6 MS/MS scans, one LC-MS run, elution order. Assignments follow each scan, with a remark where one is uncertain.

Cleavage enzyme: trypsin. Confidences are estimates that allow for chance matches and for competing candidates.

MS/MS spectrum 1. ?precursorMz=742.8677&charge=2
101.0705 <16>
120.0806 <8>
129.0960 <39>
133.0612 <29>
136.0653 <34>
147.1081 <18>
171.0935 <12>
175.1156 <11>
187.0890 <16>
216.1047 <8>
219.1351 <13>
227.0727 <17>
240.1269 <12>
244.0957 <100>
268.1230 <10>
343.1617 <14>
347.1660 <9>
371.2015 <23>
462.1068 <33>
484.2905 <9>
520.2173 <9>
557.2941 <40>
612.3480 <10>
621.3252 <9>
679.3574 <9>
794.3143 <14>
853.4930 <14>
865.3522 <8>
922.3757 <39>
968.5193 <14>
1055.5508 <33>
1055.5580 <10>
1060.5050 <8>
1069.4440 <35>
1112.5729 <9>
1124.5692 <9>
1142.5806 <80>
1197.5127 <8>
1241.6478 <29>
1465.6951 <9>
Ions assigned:
* 371.2015 = y3 +HSK
* 484.2905 = y4 +I
* 612.3480 = y5 +Q
* 853.4930 = y7 +LQ
* 968.5193 = y8 +D
* 1055.5508 = y9 +S
* 1142.5806 = y10 +S
* 1241.6478 = y11 +V
* 621.3252 = y11++
* 244.0957 = b2 +DQ
* 343.1617 = b3 +V
* 1124.5692 = y10-H2O
* 101.0705 = Q immonium
Best hit: DQVSSDLQQIHSK
Confidence in the match: 99%
Formula: C61H101N19O24
Calculated monoisotopic mass: 1483.7267 Da
Share of listed intensity explained: 44%
Specificity: one end was not made by the enzyme

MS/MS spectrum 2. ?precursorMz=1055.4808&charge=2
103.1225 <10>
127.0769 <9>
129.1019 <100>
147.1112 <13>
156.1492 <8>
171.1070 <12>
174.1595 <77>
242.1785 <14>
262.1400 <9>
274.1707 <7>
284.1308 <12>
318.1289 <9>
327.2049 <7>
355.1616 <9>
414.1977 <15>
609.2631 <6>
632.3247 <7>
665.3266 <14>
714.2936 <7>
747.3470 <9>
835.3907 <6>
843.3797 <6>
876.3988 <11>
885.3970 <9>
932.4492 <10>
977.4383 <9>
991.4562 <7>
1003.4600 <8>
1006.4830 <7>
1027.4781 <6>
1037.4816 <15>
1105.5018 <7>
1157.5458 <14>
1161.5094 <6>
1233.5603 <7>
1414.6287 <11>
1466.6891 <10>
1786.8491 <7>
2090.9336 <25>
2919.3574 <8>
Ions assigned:
* 147.1112 = y1 +K
* 262.1400 = y2 +D
* 632.3247 = y5 +ELQ
* 747.3470 = y6 +D
* 876.3988 = y7 +E
* 977.4383 = y8 +T
* 1105.5018 = y9 +Q
* 1233.5603 = y10 +Q
* 129.1019 = y1-H2O
Best hit: KFQSEEQQQTEDELQDK
Confidence in the match: 90%
Formula: C87H136N24O37
Calculated monoisotopic mass: 2108.9498 Da
Share of listed intensity explained: 32%
Specificity: one end was not made by the enzyme

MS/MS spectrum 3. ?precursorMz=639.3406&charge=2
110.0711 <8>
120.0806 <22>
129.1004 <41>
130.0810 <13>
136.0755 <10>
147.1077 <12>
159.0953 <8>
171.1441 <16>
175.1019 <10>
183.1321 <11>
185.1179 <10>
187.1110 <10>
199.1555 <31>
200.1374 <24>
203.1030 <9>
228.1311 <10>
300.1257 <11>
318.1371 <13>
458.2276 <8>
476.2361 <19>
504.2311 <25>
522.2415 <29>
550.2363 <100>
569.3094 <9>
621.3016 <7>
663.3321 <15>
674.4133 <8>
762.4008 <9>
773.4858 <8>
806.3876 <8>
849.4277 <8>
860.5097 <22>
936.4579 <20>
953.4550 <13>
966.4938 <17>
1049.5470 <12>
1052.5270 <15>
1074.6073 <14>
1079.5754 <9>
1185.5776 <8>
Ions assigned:
* 849.4277 = y8
* 936.4579 = y9 +S
* 1049.5470 = y10 +L
* 228.1311 = b2 +NL
* 200.1374 = a2
* 120.0806 = F immonium
Best hit: NLLSGPQFAAMK isolated at M+1
Confidence in the match: 75%
Close rivals: another sequence or form (confidence 25%)

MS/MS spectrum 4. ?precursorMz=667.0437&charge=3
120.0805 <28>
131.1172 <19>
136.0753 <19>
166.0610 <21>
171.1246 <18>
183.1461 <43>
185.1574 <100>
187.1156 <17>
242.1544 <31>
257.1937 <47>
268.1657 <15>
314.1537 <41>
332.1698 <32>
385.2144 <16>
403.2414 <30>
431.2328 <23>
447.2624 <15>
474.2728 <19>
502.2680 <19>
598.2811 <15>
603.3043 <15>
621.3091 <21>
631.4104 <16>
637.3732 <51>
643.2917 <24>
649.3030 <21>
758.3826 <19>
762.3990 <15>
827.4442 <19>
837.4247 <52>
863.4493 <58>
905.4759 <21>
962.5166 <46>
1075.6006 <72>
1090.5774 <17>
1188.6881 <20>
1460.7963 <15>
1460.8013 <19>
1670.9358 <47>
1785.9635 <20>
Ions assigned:
* 762.3990 = y7
* 863.4493 = y8 +T
* 962.5166 = y9 +V
* 1075.6006 = y10 +L
* 1188.6881 = y11 +I
* 1460.7963 = y14 +GNT
* 1670.9358 = y16 +PL
* 1785.9635 = y17 +D
* 268.1657 = int(PLG)
Best hit: LVDPLGNTILVTDEVSGKK isolated at M+1
Confidence in the match: 90%
Formula: C88H152N22O30
Calculated monoisotopic mass: 1997.1045 Da
Share of listed intensity explained: 27%

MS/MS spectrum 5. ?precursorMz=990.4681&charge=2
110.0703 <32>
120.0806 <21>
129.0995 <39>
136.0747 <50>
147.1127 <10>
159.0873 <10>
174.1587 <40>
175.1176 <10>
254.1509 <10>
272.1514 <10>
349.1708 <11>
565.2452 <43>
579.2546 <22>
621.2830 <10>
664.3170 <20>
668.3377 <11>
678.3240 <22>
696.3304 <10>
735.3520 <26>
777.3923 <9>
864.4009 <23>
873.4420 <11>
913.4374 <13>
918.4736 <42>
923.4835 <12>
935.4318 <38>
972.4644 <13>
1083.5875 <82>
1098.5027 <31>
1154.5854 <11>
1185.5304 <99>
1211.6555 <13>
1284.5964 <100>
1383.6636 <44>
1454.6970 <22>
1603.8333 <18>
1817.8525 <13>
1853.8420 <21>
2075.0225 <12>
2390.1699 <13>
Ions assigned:
* 147.1127 = y1 +K
* 349.1708 = y3 +SN(deam)
* 565.2452 = y5 +SE
* 664.3170 = y6 +V
* 735.3520 = y7 +A
* 864.4009 = y8 +E
* 935.4318 = y9 +A
* 1098.5027 = y10 +Y
* 1185.5304 = y11 +S
* 1284.5964 = y12 +V
* 1383.6636 = y13 +V
* 1454.6970 = y14 +A
* 696.3304 = b7
* 579.2546 = b6-H2O
* 678.3240 = b7-H2O
* 777.3923 = b8-H2O
* 668.3377 = a7
* 120.0806 = F immonium
* 136.0747 = Y immonium
Best hit: FGYGTAVVSYAEAVSESN(deam)K
Confidence in the match: 98%
Formula: C88H130N20O32
Calculated monoisotopic mass: 1978.9160 Da
Share of listed intensity explained: 58%

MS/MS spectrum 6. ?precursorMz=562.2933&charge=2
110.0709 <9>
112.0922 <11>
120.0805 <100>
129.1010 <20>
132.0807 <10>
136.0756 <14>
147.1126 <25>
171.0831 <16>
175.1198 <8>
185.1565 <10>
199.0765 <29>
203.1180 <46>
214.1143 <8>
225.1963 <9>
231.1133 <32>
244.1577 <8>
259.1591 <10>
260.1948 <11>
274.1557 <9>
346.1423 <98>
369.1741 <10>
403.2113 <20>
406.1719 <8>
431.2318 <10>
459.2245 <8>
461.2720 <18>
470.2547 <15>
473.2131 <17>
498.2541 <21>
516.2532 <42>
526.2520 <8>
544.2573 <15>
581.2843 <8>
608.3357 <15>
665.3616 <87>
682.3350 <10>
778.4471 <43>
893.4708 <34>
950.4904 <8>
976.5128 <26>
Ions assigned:
* 147.1126 = y1 +K
* 260.1948 = y2 +L
* 461.2720 = y4 +NS
* 608.3357 = y5 +F
* 665.3616 = y6 +G
* 778.4471 = y7 +L
* 893.4708 = y8 +D
* 950.4904 = y9 +G
* 231.1133 = b2 +(+26)-FG
* 346.1423 = b3 +D
* 459.2245 = b4 +L
* 516.2532 = b5 +G
* 129.1010 = y1-H2O
* 203.1180 = a2
* 431.2318 = a4
* 406.1719 = int(GFNS)
* 120.0805 = F immonium
Best hit: (+26)-FGDLGFNSLK
Confidence in the match: 85%
Close rivals: another sequence or form (confidence 15%)
Calculated monoisotopic mass: 1122.5710 Da
Share of listed intensity explained: 67%